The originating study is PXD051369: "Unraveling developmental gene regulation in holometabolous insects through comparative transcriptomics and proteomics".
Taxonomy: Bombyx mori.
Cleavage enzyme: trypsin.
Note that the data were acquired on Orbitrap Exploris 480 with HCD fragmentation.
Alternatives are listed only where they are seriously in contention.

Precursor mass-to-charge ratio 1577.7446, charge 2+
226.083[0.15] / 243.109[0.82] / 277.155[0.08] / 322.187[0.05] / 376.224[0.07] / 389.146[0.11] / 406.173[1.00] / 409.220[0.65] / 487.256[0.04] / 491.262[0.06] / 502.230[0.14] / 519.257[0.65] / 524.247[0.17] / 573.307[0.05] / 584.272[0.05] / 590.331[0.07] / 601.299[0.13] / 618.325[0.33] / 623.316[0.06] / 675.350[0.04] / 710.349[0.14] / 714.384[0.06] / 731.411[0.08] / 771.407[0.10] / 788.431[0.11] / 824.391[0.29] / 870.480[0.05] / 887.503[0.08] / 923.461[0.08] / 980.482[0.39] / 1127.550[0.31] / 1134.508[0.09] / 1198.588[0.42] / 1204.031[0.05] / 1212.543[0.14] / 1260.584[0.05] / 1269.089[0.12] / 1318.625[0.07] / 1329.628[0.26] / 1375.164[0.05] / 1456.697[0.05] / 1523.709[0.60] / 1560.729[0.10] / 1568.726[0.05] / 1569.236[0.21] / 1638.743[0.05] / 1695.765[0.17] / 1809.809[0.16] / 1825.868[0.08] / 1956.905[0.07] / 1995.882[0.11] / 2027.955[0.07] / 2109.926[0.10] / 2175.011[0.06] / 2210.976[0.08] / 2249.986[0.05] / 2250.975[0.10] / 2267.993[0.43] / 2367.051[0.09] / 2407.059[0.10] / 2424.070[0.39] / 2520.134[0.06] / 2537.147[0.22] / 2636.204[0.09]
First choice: NQYLVLGVGTNWNGDH[Carbamidomethyl]MAFGVNSVDSFR (prob. 0.90)
Mods: carbamidomethylation on H16
Share of listed intensity explained: 96%
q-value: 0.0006
Explained peaks: 226.083 is b2-NH3, 243.109 is b2, 277.155 is internal YL, 322.187 is y2, 376.224 is internal YLV, 389.146 is b3-NH3, 406.173 is b3, 409.220 is y3, 491.262 is a4, 502.230 is b4-NH3, 519.257 is b4, 524.247 is y4, 590.331 is a5, 601.299 is b5-NH3, 618.325 is b5, 623.316 is y5, 710.349 is y6, 714.384 is b6-NH3, 731.411 is b6, 771.407 is b7-NH3, 788.431 is b7, 824.391 is y7, 870.480 is b8-NH3, 887.503 is b8, 923.461 is y8, 980.482 is y9, 1127.550 is y10, 1134.508 is y20^2, 1198.588 is y11, 1204.031 is y22-NH3^2, 1212.543 is y22^2, 1260.584 is y23-NH3^2, 1269.089 is y23^2, 1318.625 is y24^2, 1329.628 is y12, 1375.164 is y25^2, 1456.697 is y26^2, 1523.709 is y13, 1569.236 is p-NH3^2, 1638.743 is y14, 1695.765 is y15, 1809.809 is y16, 1825.868 is b16, 1956.905 is b17, 1995.882 is y17, 2027.955 is b18, 2109.926 is y18, 2175.011 is b19, 2210.976 is y19, 2249.986 is y20-H2O, 2250.975 is y20-NH3, 2267.993 is y20, 2367.051 is y21, 2407.059 is y22-NH3, 2424.070 is y22, 2520.134 is y23-NH3, 2537.147 is y23